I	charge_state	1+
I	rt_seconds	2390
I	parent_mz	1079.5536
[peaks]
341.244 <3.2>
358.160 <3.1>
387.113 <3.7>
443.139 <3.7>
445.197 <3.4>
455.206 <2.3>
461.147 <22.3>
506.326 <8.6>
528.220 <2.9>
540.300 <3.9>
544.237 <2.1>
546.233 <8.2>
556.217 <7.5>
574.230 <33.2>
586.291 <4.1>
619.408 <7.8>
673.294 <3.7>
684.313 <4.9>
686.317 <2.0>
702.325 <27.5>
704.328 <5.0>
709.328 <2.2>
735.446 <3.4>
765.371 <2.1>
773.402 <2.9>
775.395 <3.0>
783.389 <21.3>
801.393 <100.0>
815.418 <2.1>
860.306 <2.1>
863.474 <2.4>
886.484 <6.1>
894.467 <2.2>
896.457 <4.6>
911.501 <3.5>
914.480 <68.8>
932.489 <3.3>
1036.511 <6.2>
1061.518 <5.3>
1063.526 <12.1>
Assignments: 801.39 (b7); 914.48 (b8); 574.23 (b5); 702.33 (b6); 461.15 (b4); 783.39 (b7-H2O); 506.33 (y4); 546.23 (a5); 619.41 (y5); 556.22 (b5-H2O); 886.48 (a8); 1061.52 (p-H2O); 684.31 (b6-H2O); 896.46 (b8-H2O); 443.14 (b4-H2O); 358.16 (internal EDL); 773.40 (a7); 863.47 (y7)
First choice: SEEDLKVLF
Estimated confidence: near certain
Other contenders: none close
Chemical formula: C49H78N10O17
Precursor error: -7.7 ppm
Share of listed intensity explained: 81%
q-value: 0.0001
Neutral mass: 1078.546 Da

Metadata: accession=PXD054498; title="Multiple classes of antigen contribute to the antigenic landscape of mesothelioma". The sample is from Homo sapiens. The sample: material: pleural effusion cells; clinical group: epithelioid malignant pleural mesothelioma; extract: HLA class I peptides (W6/32 immunoprecipitation). No protease was added before measurement. Tandem mass spectra were obtained on Bruker Daltonics timsTOF series.